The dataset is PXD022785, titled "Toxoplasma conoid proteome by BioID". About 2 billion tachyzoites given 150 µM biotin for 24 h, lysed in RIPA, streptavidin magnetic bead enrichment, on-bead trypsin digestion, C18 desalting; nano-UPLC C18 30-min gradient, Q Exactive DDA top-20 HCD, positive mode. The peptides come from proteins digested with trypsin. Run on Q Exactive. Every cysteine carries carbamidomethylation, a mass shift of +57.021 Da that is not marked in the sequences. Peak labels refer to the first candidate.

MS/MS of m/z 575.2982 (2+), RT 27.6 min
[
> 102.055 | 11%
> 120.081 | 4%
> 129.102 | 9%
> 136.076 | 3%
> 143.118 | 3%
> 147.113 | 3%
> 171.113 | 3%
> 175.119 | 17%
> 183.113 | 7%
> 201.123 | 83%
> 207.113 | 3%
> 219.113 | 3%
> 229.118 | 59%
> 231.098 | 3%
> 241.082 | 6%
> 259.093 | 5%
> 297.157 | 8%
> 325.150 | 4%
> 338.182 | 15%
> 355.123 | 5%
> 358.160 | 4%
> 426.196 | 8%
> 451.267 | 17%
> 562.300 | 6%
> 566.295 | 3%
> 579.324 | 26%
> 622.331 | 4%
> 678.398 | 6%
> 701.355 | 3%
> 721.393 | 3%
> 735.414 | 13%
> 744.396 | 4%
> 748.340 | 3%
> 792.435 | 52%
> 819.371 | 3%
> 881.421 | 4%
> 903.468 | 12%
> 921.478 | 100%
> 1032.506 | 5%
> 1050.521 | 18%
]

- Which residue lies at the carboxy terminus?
  R, that is, arginine.

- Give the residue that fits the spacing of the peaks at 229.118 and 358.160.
  Observed difference: 129.042. Matching residue: glutamate (E). Residue mass: 129.043.

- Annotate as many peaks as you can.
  {"175.119": "y1", "338.182": "y2", "451.267": "y3", "579.324": "y4", "678.398": "y5", "735.414": "y6", "792.435": "y7", "921.478": "y8", "1050.521": "y9", "229.118": "b2", "358.160": "b3", "562.300": "y4-NH3", "903.468": "y8-H2O", "1032.506": "y9-H2O", "201.123": "a2", "566.295": "precursor-H2O++", "231.098": "internal EE-CO", "241.082": "internal EE-H2O", "259.093": "internal EE", "102.055": "immonium E", "136.076": "immonium Y"}

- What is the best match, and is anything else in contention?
  1. VEEGGVQLYR, probability 0.99

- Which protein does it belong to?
  DEAH-box RNA/DNA helicase, putative (BN1205_009850, B9QI34), residues 1572 to 1581.

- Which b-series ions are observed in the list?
  b2 and b3.

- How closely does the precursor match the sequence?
  The deviation from the calculated m/z of 575.2986 is -0.6 ppm.